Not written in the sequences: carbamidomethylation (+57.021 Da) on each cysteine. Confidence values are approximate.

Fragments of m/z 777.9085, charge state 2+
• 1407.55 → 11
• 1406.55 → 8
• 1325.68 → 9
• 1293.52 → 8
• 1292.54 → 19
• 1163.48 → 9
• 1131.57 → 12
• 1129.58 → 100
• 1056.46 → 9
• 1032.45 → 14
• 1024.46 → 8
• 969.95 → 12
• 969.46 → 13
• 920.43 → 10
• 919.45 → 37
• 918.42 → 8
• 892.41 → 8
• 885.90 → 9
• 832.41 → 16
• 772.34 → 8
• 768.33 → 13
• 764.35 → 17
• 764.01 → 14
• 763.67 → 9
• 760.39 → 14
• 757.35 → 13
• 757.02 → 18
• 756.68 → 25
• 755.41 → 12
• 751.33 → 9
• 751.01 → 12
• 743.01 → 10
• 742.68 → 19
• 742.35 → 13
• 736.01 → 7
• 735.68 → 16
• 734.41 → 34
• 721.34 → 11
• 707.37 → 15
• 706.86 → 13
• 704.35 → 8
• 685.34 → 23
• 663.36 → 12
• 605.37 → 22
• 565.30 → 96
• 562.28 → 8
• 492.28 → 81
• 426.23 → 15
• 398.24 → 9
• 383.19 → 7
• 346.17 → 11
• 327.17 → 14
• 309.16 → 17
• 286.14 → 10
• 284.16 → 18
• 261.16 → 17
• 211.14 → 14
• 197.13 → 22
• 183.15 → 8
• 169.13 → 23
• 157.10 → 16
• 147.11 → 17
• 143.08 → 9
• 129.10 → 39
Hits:
#1 (carb)-VSPVPLSGAAAGTEQK | 99%
PTMs: carbamylation on the N-terminus | Molecular formula: C66H111N19O24 | Calculated monoisotopic mass: 1553.8049 Da | Precursor mass error: -1.6 ppm | Matched intensity: 38% | From protein: Zinc finger protein 462 (ZNF462, Q96JM2) | Location: 2171-2186 | Measured neutral mass: 1553.802 Da | Order not shown by the fragments: P5-L6, G8-A9, G12-Q15
Ions assigned:
• 1407.55 → 11 [?]
• 1406.55 → 8 [?]
• 1325.68 → 9 [?]
• 1293.52 → 8 [?]
• 1292.54 → 19 [?]
• 1163.48 → 9 [?]
• 1131.57 → 12 [?]
• 1129.58 → 100 [y12]
• 1056.46 → 9 [?]
• 1032.45 → 14 [?]
• 1024.46 → 8 [?]
• 969.95 → 12 [?]
• 969.46 → 13 [?]
• 920.43 → 10 [?]
• 919.45 → 37 [y10]
• 918.42 → 8 [?]
• 892.41 → 8 [?]
• 885.90 → 9 [?]
• 832.41 → 16 [y9]
• 772.34 → 8 [?]
• 768.33 → 13 [?]
• 764.35 → 17 [?]
• 764.01 → 14 [?]
• 763.67 → 9 [?]
• 760.39 → 14 [?]
• 757.35 → 13 [?]
• 757.02 → 18 [?]
• 756.68 → 25 [?]
• 755.41 → 12 [?]
• 751.33 → 9 [?]
• 751.01 → 12 [?]
• 743.01 → 10 [?]
• 742.68 → 19 [?]
• 742.35 → 13 [?]
• 736.01 → 7 [?]
• 735.68 → 16 [?]
• 734.41 → 34 [?]
• 721.34 → 11 [?]
• 707.37 → 15 [?]
• 706.86 → 13 [y15^2]
• 704.35 → 8 [y7]
• 685.34 → 23 [?]
• 663.36 → 12 [y14^2]
• 605.37 → 22 [?]
• 565.30 → 96 [y12^2]
• 562.28 → 8 [y5]
• 492.28 → 81 [?]
• 426.23 → 15 [b4]
• 398.24 → 9 [a4]
• 383.19 → 7 [?]
• 346.17 → 11 [?]
• 327.17 → 14 [b3]
• 309.16 → 17 [b3-H2O]
• 286.14 → 10 [?]
• 284.16 → 18 [int(SPV)]
• 261.16 → 17 [?]
• 211.14 → 14 [?]
• 197.13 → 22 [?]
• 183.15 → 8 [?]
• 169.13 → 23 [?]
• 157.10 → 16 [?]
• 147.11 → 17 [y1]
• 143.08 → 9 [b1]
• 129.10 → 39 [y1-H2O]

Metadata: The sample analysed here came from Homo sapiens. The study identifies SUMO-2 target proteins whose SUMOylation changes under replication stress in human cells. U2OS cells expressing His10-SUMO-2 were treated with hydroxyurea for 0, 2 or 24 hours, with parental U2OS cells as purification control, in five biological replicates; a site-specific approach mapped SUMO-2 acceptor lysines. Recorded for this sample: strain: U2OS; treatment: untreated; time: 0 h; extract: His10-SUMO-2 conjugate purification (denaturing). The protease used was trypsin. Fragmentation was carried out by HCD.